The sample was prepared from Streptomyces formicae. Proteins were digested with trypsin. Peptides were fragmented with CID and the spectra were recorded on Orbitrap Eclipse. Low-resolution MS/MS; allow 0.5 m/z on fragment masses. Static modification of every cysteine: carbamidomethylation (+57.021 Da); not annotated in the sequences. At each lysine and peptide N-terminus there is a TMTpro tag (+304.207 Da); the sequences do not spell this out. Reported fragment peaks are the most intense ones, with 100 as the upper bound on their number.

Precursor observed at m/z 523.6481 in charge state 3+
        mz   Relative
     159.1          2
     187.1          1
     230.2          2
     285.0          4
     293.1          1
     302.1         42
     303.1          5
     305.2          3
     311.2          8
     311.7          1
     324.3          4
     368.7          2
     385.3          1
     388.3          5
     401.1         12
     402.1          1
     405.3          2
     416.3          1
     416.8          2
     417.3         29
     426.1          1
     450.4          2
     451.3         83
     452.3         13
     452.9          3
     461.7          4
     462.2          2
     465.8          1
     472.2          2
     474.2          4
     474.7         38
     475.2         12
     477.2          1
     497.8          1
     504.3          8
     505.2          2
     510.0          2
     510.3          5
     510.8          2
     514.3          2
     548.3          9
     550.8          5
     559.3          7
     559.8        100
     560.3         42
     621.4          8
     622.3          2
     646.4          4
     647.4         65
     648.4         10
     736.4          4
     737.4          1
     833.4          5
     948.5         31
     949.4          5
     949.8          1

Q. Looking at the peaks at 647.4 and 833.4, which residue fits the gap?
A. A residue mass of 186.1, that of tryptophan (W), matches the observed gap of 186.0.

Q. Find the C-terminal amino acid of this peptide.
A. Lysine, symbol K.

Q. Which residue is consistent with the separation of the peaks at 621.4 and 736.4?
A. That is a gap of 115.0, so it matches aspartate (D) (residue mass 115.0).

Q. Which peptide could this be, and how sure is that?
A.
  TAAVWDVAK (0.99)

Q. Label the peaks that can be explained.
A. 159.1 [Imm-W], 311.2 [y3^2+], 324.3 [b4^2+], 417.3 [b5^2+], 451.3 [y1], 452.3 [y1 isotope], 452.9 [y5-H2O^2+], 461.7 [y5^2+], 474.7 [b6^2+], 504.3 [y2-H2O], 505.2 [y2-H2O isotope], 548.3 [b3], 559.8 [b8^2+], 621.4 [y3], 622.3 [y3 isotope], 647.4 [b4], 648.4 [b4 isotope], 736.4 [y4], 737.4 [y4 isotope], 833.4 [b5], 948.5 [b6], 949.4 [b6 isotope]

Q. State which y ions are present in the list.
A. y1, y3, y4 and y5.

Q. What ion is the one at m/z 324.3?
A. The peak at m/z 324.3 is the ion b4^2+, which here means the first 4 residues (TAAV), charge 2+.